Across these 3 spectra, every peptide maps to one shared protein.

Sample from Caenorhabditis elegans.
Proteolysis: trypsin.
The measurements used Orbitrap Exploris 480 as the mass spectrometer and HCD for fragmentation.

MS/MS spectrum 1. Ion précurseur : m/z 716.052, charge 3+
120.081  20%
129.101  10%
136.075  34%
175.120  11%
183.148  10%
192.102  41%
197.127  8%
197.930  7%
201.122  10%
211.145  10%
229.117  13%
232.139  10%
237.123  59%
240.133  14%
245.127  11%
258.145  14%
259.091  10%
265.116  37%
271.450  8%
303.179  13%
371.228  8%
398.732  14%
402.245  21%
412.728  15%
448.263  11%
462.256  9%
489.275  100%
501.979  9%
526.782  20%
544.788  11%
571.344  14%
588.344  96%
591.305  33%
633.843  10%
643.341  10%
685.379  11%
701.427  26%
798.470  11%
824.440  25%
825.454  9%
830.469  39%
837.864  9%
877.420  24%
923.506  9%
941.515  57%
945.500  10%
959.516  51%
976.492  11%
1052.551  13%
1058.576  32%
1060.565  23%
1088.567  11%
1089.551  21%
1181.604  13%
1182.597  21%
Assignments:
175.120: y1 +R
232.139: y2 +G
303.179: y3 +A
402.245: y4 +V
489.275: y5 +S
588.344: y6 +V
701.427: y7 +I
830.469: y8 +E
959.516: y9 +E
1058.576: y10 +V
941.515: y17++
265.116: b2 +YT
1088.567: b9
544.788: b9++
237.123: a2
1060.565: a9
183.148: int PL-CO
201.122: int VE-CO
211.145: int PL
229.117: int VE
240.133: int EK-H2O
258.145: int EK
259.091: int EE
371.228: int LEK
136.075: immonium Y
Candidate peptides:
#1 YTPLEKEQVVEEIVSVAGR (prob. 99%)

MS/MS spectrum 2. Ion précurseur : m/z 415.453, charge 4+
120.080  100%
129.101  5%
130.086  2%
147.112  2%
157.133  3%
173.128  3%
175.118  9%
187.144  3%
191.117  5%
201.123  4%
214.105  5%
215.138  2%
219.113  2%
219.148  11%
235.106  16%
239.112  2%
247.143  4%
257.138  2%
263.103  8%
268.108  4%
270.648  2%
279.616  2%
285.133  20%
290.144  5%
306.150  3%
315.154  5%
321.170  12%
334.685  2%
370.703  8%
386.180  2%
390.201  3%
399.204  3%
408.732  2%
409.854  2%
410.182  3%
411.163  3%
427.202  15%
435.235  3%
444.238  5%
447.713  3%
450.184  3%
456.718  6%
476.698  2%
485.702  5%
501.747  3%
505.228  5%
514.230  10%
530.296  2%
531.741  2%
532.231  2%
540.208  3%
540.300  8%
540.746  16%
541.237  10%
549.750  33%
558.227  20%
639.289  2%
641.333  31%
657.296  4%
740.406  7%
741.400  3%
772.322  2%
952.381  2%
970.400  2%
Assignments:
175.118: y1 +R
290.144: y2 +D
427.202: y3 +H
214.105: y3++
270.648: y4++ +L
641.333: y5 +T
321.170: y5++
740.406: y6 +V
370.703: y6++
444.238: y7++ +F
501.747: y8++ +D
285.133: b2 +FH
386.180: b3 +T
558.227: b5 +GD
279.616: b5++
657.296: b6 +V
772.322: b7 +D
435.235: y7-H2O++
639.289: b6-H2O
257.138: a2
173.128: int VT-CO
187.144: int TL-CO
201.123: int VT
215.138: int TL
219.148: int FV-CO
235.106: int DF-CO
239.112: int HT
247.143: int FV
263.103: int DF
411.163: int HTGD
120.080: immonium F
Candidate peptides:
#1 FHTGDVDFVTLHDR (prob. 99%)

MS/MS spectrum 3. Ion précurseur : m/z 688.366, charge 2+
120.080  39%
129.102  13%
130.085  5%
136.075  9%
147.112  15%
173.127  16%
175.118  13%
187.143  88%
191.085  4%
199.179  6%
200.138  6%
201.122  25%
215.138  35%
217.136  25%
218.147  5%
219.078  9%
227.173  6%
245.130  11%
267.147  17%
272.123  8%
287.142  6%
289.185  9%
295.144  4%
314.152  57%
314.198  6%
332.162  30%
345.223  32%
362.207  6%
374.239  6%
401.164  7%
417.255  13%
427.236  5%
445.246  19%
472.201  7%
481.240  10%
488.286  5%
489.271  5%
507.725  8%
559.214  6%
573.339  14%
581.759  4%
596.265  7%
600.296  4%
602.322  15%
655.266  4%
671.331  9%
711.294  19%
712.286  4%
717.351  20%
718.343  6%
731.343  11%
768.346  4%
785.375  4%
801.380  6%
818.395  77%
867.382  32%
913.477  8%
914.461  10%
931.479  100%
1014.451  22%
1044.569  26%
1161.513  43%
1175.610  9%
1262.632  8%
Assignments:
147.112: y1 +K
374.239: y3 +NI
488.286: y4 +N
602.322: y5 +N
717.351: y6 +D
818.395: y7 +T
931.479: y8 +L
1044.569: y9 +I
1175.610: y10 +M
1262.632: y11 +S
201.122: b2 +LS
332.162: b3 +M
445.246: b4 +I
129.102: y1-H2O
130.085: y1-NH3
913.477: y8-H2O
914.461: y8-NH3
314.152: b3-H2O
427.236: b4-H2O
173.127: a2
417.255: a4
187.143: int LT-CO
191.085: int SM-CO
199.179: int IL-CO
215.138: int LT
217.136: int MI-CO
219.078: int SM
227.173: int IL
245.130: int MI
Candidate peptides:
#1 LSMILTDNNNIK (prob. 99%)

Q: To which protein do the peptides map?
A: Lysine--tRNA ligase (kars-1, Q22099).

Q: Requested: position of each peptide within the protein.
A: YTPLEKEQVVEEIVSVAGR (92-110), FHTGDVDFVTLHDR (141-154), LSMILTDNNNIK (534-545).

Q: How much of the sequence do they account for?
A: 8% of the sequence (45 out of 572 residues).